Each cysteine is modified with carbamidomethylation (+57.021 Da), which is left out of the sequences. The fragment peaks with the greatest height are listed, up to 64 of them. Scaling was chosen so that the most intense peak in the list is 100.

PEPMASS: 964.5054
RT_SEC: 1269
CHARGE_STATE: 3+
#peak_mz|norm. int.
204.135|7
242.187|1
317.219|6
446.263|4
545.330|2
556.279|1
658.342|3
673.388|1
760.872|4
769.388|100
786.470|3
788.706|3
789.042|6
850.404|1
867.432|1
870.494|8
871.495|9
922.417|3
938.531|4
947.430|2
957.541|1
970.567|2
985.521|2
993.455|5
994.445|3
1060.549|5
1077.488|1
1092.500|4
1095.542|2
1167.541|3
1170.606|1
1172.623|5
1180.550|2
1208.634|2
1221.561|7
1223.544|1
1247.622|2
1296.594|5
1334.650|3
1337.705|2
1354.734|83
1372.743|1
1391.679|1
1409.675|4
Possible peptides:
#1 [+43.0058]-KPPYPKLGGNMKKLENCNYAVELGK (90%)
Modified residues: carbamylation on the N-terminus
Monoisotopic mass: 2890.4834 Da
Explained intensity: 71%
Species: Homo sapiens
Residues whose order the peaks leave open: K1-K12, N16-A20, G24-K25
Explained peaks: 204.14 (y2), 317.22 (y3), 446.26 (y4), 545.33 (y5), 1167.54 (y10), 1296.59 (y11), 1409.68 (y12), 769.39 (y13 2+), 1354.73 (b12), 760.87 (y13-NH3 2+), 1208.63 (b11-H2O), 1337.71 (b12-NH3), 242.19 (int(KL))

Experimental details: Material from Homo sapiens was analysed. Sample details: run type: fraction series; strain: MHCC97H; material: cells; health: hepatocellular carcinoma; method: Q Exactive, data-dependent LC-MS/MS; fraction: fraction 1. The data were collected using HCD fragmentation.